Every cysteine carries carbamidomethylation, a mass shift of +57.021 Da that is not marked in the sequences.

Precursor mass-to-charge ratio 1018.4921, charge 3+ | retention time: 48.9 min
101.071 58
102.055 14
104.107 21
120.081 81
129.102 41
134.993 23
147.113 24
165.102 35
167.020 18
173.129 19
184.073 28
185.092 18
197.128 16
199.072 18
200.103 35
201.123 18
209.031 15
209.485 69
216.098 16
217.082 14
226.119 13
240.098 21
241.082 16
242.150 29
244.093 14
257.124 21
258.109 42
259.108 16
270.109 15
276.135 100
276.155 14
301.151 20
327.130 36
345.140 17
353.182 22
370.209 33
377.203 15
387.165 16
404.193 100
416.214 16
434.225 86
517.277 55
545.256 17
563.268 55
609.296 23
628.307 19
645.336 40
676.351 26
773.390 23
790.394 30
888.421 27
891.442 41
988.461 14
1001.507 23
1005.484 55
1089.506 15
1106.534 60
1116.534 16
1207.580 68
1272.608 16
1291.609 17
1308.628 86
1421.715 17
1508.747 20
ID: FQQLQQDLDTAQESLTTTNTNLEGTEK (0.99)
Theoretical neutral mass: 3052.4473 Da; Mass error: +2.4 ppm; Share of listed intensity explained: 83%; Backbone bonds with an ion: 22 of 26; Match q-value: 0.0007; Order taken from the database: F1-Q2, T10-E13
Matched peaks: b3 at 404.19, b2 at 276.14, y4 at 434.23, y12 at 1308.63, imm. F at 120.08, y11 at 1207.58, y10 at 1106.53, imm. Q at 101.07, y9 at 1005.48, y5 at 563.27, b4 at 517.28, int QE at 258.11, y1-H2O at 129.10, y8 at 891.44, b5 at 645.34, int QES-H2O at 327.13, int AQ at 200.10, int QQL at 370.21, y7 at 790.39, int QL at 242.15, b7 at 888.42, y6 at 676.35, y1 at 147.11, b8 at 1001.51, b6 at 773.39, int QE-H2O at 240.10, int QQ at 257.12, y14 at 1508.75, int TAQ at 301.15, int SL-CO at 173.13, b5-NH3 at 628.31, int DT-H2O at 199.07, int SL at 201.12, y12-NH3 at 1291.61, int QES at 345.14, y13 at 1421.72, y5-H2O at 545.26, int TN at 216.10, b2-NH3 at 259.11, b3-NH3 at 387.17, b9 at 1116.53, y4-H2O at 416.21, y10-NH3 at 1089.51, y3 at 377.20, imm. E at 102.06, int QD at 244.09, y9-NH3 at 988.46, y2 at 276.16, int DT at 217.08

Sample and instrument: Sample species: Macrostomum lignano. Sample conditions: strain: DV1. The digest was prepared with trypsin. The peptide ions were fragmented by HCD; the mass spectrometer was Q Exactive.